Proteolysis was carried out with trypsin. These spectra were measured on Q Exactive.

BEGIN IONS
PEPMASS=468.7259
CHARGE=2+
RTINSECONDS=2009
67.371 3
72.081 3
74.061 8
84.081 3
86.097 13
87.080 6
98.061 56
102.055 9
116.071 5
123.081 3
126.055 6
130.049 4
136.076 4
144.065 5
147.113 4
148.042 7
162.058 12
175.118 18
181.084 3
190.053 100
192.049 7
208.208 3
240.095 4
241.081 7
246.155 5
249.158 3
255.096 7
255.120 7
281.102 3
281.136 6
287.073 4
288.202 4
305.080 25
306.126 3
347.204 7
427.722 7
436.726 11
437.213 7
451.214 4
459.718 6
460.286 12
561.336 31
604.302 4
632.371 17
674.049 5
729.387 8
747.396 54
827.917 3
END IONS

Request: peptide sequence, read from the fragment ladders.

At charge 2+, a precursor m/z of 468.7259 gives a neutral mass of 935.437 Da.

y series, reading in from the C-terminus, initial value water plus a proton (19.018):
y1 175.118: +156.100 = R
y2 246.155: +71.037 = A
y3 347.204: +101.049 = T
y4 460.286: +113.082 = L/I
y5 561.336: +101.050 = T
y6 632.371: +71.035 = A
y7 747.396: +115.025 = D
Mass difference, last y ion to MH+: 189.05 = M(+15.99) with the terminal +42.01

b ladder (N-terminus first), start = proton (1.007):
b1 190.053: +189.046 = M(+15.99) with the terminal +42.01
b2 305.080: +115.027 = D

[Acetyl]-M[Oxidation]DATLTAR matches; calculated mass 935.438 Da. The mass differences alone cannot distinguish L from I.

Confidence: high
Fragment assignments:
190.053 b1
747.396 y7
561.336 y5
305.080 b2
175.118 y1
632.371 y6
86.097 imm L/I
162.058 a1
460.286 y4
436.726 p-CH4SO^2
74.061 imm T
729.387 y7-H2O
347.204 y3
241.081 b2-CH4SO
459.718 p-H2O^2
246.155 y2